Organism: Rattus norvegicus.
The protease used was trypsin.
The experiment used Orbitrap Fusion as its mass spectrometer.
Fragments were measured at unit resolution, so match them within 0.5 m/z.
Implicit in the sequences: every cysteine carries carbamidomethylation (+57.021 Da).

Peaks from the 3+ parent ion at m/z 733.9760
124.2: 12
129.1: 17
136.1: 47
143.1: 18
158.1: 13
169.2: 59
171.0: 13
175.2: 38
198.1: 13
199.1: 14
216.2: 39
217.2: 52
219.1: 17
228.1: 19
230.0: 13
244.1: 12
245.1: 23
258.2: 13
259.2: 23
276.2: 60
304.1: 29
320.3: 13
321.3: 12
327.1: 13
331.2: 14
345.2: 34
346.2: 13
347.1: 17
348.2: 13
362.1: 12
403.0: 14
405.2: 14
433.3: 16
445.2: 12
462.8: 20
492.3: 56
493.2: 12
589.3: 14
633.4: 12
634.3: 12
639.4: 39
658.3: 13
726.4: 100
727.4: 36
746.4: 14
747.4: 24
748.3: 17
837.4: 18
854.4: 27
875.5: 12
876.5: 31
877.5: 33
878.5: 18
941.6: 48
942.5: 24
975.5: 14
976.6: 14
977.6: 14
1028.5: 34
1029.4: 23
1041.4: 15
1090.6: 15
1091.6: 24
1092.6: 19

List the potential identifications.
LMSQESYSDMSSQSFSETR (firm)

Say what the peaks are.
[(136.1, "imm Y"), (158.1, "y1-NH3"), (175.2, "y1"), (217.2, "a2"), (245.1, "b2"), (258.2, "y2-H2O"), (259.2, "y2-NH3"), (276.2, "y2"), (320.3, "y5^2"), (405.2, "y3"), (492.3, "y4"), (493.2, "y4 iso1"), (589.3, "b5"), (639.4, "y5"), (726.4, "y6"), (727.4, "y6 iso1"), (837.4, "y7-NH3"), (854.4, "y7"), (941.6, "y8"), (942.5, "y8 iso1"), (1028.5, "y9"), (1029.4, "y9 iso1"), (1041.4, "b9")]